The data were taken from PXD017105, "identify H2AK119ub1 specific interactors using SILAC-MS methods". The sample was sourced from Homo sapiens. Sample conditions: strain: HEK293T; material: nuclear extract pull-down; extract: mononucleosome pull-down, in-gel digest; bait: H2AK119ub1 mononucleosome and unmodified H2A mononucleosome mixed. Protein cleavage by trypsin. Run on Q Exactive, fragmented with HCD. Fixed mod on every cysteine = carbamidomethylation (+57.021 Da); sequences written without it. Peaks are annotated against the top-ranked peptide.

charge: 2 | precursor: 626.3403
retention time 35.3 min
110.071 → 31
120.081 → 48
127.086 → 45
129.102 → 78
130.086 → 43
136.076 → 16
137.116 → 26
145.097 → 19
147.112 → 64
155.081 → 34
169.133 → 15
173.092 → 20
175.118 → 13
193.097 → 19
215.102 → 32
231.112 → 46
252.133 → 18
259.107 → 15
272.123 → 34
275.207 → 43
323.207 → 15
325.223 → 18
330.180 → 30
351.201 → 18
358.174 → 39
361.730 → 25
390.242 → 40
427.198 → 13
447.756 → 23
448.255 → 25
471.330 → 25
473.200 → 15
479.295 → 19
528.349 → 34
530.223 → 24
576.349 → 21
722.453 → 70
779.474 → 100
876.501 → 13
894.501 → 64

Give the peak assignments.
- 147.11: y1+ +K
- 275.21: y2+ +K
- 471.33: y4+ +PV
- 528.35: y5+ +G
- 722.45: y7+ +PP
- 361.73: y7++
- 779.47: y8+ +G
- 390.24: y8++
- 894.50: y9+ +D
- 447.76: y9++
- 259.11: b2+ +(pyro)-QF
- 358.17: b3+ +V
- 473.20: b4+ +D
- 530.22: b5+ +G
- 129.10: y1-H2O+
- 130.09: y1-NH3+
- 231.11: a2+
- 330.18: a3+
- 127.09: internal GP-CO
- 155.08: internal GP
- 215.10: internal VD
- 252.13: internal GPP
- 272.12: internal VDG
- 325.22: internal PVK
- 351.20: internal PGPV
- 448.26: internal PPGPV
- 479.30: internal PGPVK
- 576.35: internal PPGPVK
- 120.08: Imm-F

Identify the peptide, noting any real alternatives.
{"(pyro)-QFVDGPPGPVKK": "99%"}